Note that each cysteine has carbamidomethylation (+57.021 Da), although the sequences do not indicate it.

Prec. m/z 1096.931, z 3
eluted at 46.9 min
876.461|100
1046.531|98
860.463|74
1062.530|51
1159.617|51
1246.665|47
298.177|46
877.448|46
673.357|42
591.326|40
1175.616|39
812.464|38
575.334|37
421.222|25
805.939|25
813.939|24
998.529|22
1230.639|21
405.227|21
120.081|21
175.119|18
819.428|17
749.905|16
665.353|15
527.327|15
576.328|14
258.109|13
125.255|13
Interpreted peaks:
y1	175.119
b2	258.109
y3	421.222
y5-CH4SO	527.327
y5	591.326
y8-CH4SO	812.464
y7	819.428
y8	876.461
b9	1046.531
y9	1062.530
y10	1175.616
y11	1246.665
Proposed sequence: QETMQTTLIVLAVSIVMALALWGIDGIM[Oxidation]VR
Confidence in the match: 90%
Modified residues: oxidation on M28
Molecular formula: C147H250N36O42S3
Calculated monoisotopic mass: 3287.7695 Da
Share of listed intensity explained: 51%
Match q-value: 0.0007
Organism: Vibrio cholerae
Order taken from the database: Q1-E2, T3-I9, V10-L19, I24-D25, G26-I27, M28-V29

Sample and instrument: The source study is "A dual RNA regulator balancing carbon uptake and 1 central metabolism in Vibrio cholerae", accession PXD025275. Organism(s): Vibrio cholerae O1 biovar El Tor str. N16961. Recorded for this sample: material: cell lysate immunoprecipitate; genotype: wild type with empty vector control; treatment: anti-FLAG pull-down; medium: LB; time: mid-log phase. Enzymatic digestion was performed using trypsin. Acquisition: HCD on Q Exactive Plus.